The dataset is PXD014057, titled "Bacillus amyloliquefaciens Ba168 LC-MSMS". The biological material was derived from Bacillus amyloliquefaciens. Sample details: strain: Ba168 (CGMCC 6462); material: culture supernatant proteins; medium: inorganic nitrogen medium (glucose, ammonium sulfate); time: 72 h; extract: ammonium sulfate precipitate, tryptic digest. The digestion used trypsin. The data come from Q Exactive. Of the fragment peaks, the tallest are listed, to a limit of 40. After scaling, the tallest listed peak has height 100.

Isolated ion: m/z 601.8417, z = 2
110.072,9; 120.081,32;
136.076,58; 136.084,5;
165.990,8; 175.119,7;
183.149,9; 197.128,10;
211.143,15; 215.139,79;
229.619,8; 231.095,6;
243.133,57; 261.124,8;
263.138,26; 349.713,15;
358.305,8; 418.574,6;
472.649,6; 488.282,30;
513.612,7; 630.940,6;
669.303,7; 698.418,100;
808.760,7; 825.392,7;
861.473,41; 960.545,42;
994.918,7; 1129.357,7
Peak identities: y1 +R at 175.119 | y4 +IAE at 488.282 | y6 +PI at 698.418 | y6^2 at 349.713 | y7 +Y at 861.473 | y8 +V at 960.545 | b2 +EI at 243.133 | a2 at 215.139 | internal PI-28 at 183.149 | internal PI at 211.143 | internal YP at 261.124 | internal VY at 263.138 | immonium Y at 136.076
Match: EIVYPIIAER
Confidence: secure, 99%
Chemical formula: C56H91N13O16
Share of listed intensity explained: 77%
Bonds covered: 5 of 9
Observed mass: 1201.669 Da
Stretches of unproven order: E1-I2, P5-I6, I7-E9